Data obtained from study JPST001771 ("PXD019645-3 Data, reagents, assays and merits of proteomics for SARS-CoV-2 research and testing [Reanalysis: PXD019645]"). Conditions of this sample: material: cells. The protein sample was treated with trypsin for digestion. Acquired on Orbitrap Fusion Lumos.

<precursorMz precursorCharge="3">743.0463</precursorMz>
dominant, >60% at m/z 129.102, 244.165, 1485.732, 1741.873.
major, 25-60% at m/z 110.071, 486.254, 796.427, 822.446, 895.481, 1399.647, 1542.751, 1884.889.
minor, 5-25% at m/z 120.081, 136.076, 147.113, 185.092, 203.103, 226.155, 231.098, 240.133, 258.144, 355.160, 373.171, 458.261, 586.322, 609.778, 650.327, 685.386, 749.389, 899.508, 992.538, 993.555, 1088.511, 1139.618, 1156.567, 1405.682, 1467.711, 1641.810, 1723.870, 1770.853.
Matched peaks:
mz,ion
147.113,y(1) +K
244.165,y(2) +P
586.322,y(5) +ENV
685.386,y(6) +V
822.446,y(7) +H
1139.618,y(10) +FGL
1741.873,y(16)
258.144,b(2) +KE
373.171,b(3) +D
486.254,b(4) +L
1088.511,b(10)
1405.682,b(13) +FGL
1542.751,b(14) +H
1641.810,b(15) +V
1770.853,b(16) +E
1884.889,b(17) +N
129.102,y(1)-H2O
226.155,y(2)-H2O
1723.870,y(16)-H2O
240.133,b(2)-H2O
355.160,b(3)-H2O
609.778,b(11)-NH3^2
458.261,a(4)
203.103,ET-CO internal
231.098,ET internal
110.071,imm. H
120.081,imm. F
Possible sequences:
- KEDLPTSSETFGLHVENVPK - 99%
Modified residues: none; Elemental formula: C98H155N25O34; Monoisotopic mass: 2226.1168 Da; Explained intensity: 71%; Backbone bonds with an ion: 11 of 19; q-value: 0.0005; Precursor neutral mass: 2226.117 Da; Order taken from the database: K1-E2, P5-T10, F11-L13